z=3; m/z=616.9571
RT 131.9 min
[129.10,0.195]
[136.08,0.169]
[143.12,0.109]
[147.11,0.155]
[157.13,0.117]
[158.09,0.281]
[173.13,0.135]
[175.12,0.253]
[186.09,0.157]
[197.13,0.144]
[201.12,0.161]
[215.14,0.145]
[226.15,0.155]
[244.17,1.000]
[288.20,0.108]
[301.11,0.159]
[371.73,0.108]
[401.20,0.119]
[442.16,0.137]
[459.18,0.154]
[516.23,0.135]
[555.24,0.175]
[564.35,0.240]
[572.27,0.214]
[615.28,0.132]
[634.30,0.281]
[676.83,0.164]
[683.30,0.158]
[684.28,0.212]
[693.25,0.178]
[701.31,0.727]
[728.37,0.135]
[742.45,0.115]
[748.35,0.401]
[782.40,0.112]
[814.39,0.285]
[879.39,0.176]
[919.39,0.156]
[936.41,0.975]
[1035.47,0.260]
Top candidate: [Carbamidomethyl]-GADTGLEIVGMNSTSDPK
Chance of being right: 70%
Not ruled out: none in contention
Measured neutral mass: 1847.849 Da
Interpreted peaks:
y1-H2O 129.10
y1 147.11
a2 158.09
b2 186.09
y2-H2O 226.15
y2 244.17
b3 301.11
internal TGLE 401.20
b5 459.18
b6 572.27
y6 634.30
b7-H2O 683.30
b7 701.31
y7 748.35
b8 814.39
y8 879.39
y9-NH3 919.39
y9 936.41
y10 1035.47

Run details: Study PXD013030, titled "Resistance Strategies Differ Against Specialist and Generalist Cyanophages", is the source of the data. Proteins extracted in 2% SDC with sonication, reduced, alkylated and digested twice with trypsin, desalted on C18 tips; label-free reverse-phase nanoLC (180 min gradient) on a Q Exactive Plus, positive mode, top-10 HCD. Sample details: organism: Synechococcus; treatment: cyanophage infection. The proteins had been digested by trypsin. These are HCD spectra.